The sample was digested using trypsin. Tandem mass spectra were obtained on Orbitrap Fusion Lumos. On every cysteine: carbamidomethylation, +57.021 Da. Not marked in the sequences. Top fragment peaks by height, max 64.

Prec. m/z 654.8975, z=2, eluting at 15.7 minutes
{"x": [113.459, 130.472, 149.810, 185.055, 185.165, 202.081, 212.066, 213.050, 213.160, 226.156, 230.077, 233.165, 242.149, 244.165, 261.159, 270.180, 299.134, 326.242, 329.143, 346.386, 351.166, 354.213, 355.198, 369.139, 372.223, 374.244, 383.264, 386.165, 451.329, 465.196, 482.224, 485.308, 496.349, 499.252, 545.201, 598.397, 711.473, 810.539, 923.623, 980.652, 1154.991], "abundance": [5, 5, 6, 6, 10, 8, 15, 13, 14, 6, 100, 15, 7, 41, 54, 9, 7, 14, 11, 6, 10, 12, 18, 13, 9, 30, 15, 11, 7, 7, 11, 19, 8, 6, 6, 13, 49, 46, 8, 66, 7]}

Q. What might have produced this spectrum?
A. DNVGLVLLLQPK, very strong

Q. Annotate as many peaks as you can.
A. 230.077 b2, 980.652 y9, 711.473 y6, 810.539 y7, 244.165 y2, 485.308 y4, 355.198 y3-NH3, 212.066 b2-H2O, 383.264 internal GLVL, 326.242 internal LVL, 213.160 internal LV, 213.050 b2-NH3, 369.139 b4-NH3, 598.397 y5, 354.213 y3-H2O, 482.224 b5-NH3, 329.143 b3, 386.165 b4, 185.165 internal LV-CO, 270.180 internal VGL, 372.223 y3, 202.081 a2, 923.623 y8, 242.149 internal LQ, 226.156 y2-H2O, 499.252 b5

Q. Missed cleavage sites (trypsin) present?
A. Zero.